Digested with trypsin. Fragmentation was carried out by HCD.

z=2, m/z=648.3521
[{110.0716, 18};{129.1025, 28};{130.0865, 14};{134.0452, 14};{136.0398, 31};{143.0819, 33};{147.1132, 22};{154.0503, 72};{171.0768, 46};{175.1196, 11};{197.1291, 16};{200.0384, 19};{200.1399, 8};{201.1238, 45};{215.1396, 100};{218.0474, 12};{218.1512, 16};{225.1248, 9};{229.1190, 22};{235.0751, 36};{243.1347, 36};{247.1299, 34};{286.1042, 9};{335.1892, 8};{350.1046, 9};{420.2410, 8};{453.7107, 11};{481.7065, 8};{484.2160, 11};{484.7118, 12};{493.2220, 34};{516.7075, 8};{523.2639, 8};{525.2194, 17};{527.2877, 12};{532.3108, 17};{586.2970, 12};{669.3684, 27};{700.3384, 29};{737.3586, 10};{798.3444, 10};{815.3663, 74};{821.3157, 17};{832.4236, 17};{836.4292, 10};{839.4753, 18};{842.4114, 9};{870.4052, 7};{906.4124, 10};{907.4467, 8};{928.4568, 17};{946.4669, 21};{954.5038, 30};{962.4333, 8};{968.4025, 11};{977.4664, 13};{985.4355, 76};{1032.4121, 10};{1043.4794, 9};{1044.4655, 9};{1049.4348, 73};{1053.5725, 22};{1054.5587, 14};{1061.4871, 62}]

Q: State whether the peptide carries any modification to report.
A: None to report.

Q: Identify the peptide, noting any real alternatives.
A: EIVDGIHSQVAK (prob. 0.99)

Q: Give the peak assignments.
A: {"215.1396": "a2", "201.1238": "y2-NH3", "243.1347": "b2", "954.5038": "y9", "129.1025": "y1-H2O", "669.3684": "y6", "147.1132": "y1", "1053.5725": "y10", "110.0716": "immonium H", "839.4753": "y8", "532.3108": "y5", "218.1512": "y2", "130.0865": "y1-NH3", "527.2877": "y10²⁺", "225.1248": "b2-H2O", "420.2410": "y8²⁺", "335.1892": "y6²⁺", "200.1399": "y2-H2O"}

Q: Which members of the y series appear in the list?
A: y1, y2, y5, y6, y8, y9 and y10.

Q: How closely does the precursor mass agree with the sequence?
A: The m/z calculates to 648.3513, so the error is +1.2 ppm.

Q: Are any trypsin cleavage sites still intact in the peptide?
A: Missed cleavages: none.